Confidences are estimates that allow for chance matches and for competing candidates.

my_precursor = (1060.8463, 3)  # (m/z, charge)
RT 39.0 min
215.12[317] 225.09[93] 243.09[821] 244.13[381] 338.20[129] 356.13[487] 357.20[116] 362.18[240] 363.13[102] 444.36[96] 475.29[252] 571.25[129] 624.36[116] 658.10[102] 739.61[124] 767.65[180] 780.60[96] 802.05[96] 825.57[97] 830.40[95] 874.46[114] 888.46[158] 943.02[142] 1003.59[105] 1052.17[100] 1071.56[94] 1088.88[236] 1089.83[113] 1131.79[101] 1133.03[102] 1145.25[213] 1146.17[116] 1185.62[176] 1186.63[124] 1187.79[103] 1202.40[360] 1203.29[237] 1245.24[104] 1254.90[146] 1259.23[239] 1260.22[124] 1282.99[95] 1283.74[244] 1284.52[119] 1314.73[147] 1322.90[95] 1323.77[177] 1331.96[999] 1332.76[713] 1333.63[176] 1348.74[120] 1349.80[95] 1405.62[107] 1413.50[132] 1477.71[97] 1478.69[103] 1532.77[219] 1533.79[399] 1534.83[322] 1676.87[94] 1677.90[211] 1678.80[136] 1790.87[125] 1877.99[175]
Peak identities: a(2) at 215.12, b(2)-H2O at 225.09, b(2) at 243.09, b(3)-H2O at 338.20, b(3) or y(3)-H2O at 356.13, y(5) at 624.36, y(7) at 874.46, y(25)+++ at 888.46, b(10)-H2O or y(9)-NH3 at 1071.56, b(22)-H2O++ at 1145.25, y(10) at 1185.62, y(10) isotope at 1186.63, y(23)++ at 1254.90, y(24)++ at 1282.99, y(25)++ at 1331.96, y(11) at 1348.74, y(11) isotope at 1349.80, y(26)++ at 1413.50
Assignment: ELIYPGPFGDVTAGGDKDYPVDYSHLNIQ (confidence 90%)
Chemical formula: C145H210N34O47; Precursor mass error: +2.6 ppm; Share of listed intensity explained: 36%; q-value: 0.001; Measured neutral mass: 3179.517 Da; Specificity: one end was not made by the enzyme

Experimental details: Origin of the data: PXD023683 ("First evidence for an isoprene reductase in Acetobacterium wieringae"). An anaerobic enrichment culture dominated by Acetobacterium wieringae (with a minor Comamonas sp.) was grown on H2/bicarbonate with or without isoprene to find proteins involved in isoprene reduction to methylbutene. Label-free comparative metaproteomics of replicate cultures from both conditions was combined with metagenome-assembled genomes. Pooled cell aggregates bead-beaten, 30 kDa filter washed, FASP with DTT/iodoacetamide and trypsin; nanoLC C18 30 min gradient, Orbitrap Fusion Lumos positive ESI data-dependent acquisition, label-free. The peptides come from proteins digested with trypsin. Mass spectrometer Orbitrap Fusion Lumos, fragmentation HCD. MS2 resolution: low (0.5 m/z tolerance).